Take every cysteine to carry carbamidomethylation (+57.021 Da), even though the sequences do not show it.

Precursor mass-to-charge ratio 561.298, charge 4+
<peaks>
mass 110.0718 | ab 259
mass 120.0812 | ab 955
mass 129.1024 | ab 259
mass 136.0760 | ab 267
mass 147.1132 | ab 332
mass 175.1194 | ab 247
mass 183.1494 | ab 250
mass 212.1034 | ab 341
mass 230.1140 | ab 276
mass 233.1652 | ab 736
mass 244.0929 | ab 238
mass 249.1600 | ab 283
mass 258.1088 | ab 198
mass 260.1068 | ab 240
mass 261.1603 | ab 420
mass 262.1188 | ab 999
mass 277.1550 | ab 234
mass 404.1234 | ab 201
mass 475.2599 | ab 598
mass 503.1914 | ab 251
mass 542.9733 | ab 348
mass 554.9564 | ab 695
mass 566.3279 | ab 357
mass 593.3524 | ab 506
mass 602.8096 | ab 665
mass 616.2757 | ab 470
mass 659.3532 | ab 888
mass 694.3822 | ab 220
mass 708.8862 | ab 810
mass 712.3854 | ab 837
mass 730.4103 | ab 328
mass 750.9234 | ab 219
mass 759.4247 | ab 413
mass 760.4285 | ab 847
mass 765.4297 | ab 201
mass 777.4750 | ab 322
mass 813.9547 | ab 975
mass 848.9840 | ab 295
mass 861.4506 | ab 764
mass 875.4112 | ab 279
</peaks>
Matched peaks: 175.1194 is y(1) +R | 602.8096 is y(10)(2+) | 659.3532 is y(11)(2+) +L | 708.8862 is y(12)(2+) +V | 765.4297 is y(13)(2+) +I | 813.9547 is y(14)(2+) +P | 542.9733 is y(14)(3+) | 260.1068 is b(2) +VC | 503.1914 is b(4) +EN | 616.2757 is b(5) +I | 404.1234 is int CEN
Suggested sequence: VCENIPIVLCGNKVDIKDR
Reliability: 90%
Modifications: only the fixed ones
Formula: C95H164N28O30S2
Organism: Mus musculus
Residues whose order the peaks leave open: V1-C2, E3-N4, C10-D18

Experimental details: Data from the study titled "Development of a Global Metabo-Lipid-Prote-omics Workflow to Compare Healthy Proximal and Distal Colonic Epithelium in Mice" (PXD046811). The sample was prepared from Mus musculus. Sample conditions: genotype: wild type; health: healthy. Proteolytic enzyme: trypsin. Acquired on Q Exactive HF-X with HCD.